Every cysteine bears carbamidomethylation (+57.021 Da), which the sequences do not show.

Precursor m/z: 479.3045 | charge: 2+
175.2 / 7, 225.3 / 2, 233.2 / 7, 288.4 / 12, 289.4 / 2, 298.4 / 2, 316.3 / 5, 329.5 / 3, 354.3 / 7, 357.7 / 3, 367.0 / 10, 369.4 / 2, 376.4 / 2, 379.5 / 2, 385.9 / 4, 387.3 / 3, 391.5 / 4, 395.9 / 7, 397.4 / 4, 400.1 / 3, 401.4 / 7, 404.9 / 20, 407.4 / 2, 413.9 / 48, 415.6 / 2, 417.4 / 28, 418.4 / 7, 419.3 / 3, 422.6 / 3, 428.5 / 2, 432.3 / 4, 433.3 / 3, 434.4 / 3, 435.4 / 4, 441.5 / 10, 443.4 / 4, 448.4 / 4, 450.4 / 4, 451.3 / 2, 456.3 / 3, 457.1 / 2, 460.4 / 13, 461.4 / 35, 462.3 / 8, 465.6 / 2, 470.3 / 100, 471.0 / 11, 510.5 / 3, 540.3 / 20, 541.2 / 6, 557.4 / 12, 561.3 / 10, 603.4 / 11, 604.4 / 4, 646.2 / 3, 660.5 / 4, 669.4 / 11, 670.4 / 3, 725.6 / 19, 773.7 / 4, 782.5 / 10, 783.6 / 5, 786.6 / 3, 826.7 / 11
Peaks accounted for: 175.2 -> y(1); 288.4 -> y(2); 401.4 -> y(3); 561.3 -> y(4); 397.4 -> b(4); 557.4 -> b(5); 783.6 -> b(7); 470.3 -> precursor-H2O(2+)
Match: LGLICLLR
Probability: 30%
Other candidates: LGLICLIR [30%]; SSLIRKPR picked at isotope +1 [5%]; something else [35%]

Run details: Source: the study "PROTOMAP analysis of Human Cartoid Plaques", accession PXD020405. The biological material was derived from Homo sapiens. The peptides come from proteins digested with trypsin. Fragmentation by CID. Fragments were measured at unit resolution, so match them within 0.5 m/z.